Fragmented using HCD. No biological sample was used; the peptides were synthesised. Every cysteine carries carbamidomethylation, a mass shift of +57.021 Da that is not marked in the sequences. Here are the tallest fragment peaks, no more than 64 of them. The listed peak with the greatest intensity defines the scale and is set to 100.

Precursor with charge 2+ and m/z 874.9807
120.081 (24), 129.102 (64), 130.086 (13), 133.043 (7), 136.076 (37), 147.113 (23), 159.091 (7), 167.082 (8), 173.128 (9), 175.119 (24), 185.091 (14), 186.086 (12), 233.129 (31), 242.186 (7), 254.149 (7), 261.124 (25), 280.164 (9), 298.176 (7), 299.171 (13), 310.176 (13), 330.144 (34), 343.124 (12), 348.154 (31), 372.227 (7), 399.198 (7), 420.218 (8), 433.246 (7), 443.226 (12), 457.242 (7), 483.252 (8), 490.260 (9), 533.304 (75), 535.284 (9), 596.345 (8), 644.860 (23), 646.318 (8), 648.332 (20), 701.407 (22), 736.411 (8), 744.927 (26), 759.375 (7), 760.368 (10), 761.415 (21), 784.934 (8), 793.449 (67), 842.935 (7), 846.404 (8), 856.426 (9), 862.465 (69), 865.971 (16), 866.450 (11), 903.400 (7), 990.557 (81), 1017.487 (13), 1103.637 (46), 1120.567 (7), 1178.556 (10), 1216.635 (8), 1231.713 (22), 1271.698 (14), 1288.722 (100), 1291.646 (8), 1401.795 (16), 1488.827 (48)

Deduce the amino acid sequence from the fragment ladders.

Precursor m/z = 874.9807, charge = 2+, neutral mass = 1747.947 Da.

Take water plus a proton (19.018) as the start and read the y series from the C-terminus:
y1 175.119: +156.101 = R
y ion 420.218: +245.099 = perhaps M + N (order unknown)
y ion 533.304: +113.086 = L/I
y ion 648.332: +115.028 = D
y ion 761.415: +113.083 = L/I
y ion 862.465: +101.050 = T
y ion 990.557: +128.092 = K
y ion 1103.637: +113.080 = L/I
y ion 1231.713: +128.076 = Q
y ion 1288.722: +57.009 = G
y ion 1401.795: +113.073 = L/I
y ion 1488.827: +87.032 = S
Delta (MH+ - last y): 260.13 = perhaps L/I + M(+15.99), or P + Y (order unknown)

b series | from N-terminus | start H+ (1.007):
b2 261.124: +260.117 = perhaps L/I + M(+15.99), or P + Y (order unknown)
b3 348.154: +87.030 = S
b ion 646.318: +298.164 = an unresolved gap

From these steps alone: [260.117 Da]SLGQLKTLDL[245.099 Da]R. Any L could be I.

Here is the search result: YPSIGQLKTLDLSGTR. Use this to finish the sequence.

260.117 Da is YP, whose residues add up to 260.116.
245.099 Da is SGT, whose residues add up to 245.101.
The whole peptide comes to 1747.947 Da, against 1747.947 measured.

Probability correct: 0.99
Identified fragments: 136.076: immonium Y; 167.082: internal PS-H2O; 175.119: y1+; 185.091: internal PS; 186.086: internal GQ; 233.129: a2+; 242.186: internal LK; 261.124: b2+; 280.164: internal PSI-H2O; 298.176: internal PSI; 299.171: internal IGQ; 330.144: b3-H2O+; 348.154: b3+; 420.218: y4+; 443.226: b4-H2O+; 533.304: y5+; 644.860: y12++; 646.318: b6+; 648.332: y6+; 701.407: y13++; 736.411: y14-NH3++; 744.927: y14++; 761.415: y7+; 784.934: y15-NH3++; 793.449: y15++; 862.465: y8+; 865.971: prec-H2O++; 990.557: y9+; 1103.637: y10+; 1231.713: y11+; 1271.698: y12-NH3+; 1288.722: y12+; 1401.795: y13+; 1488.827: y14+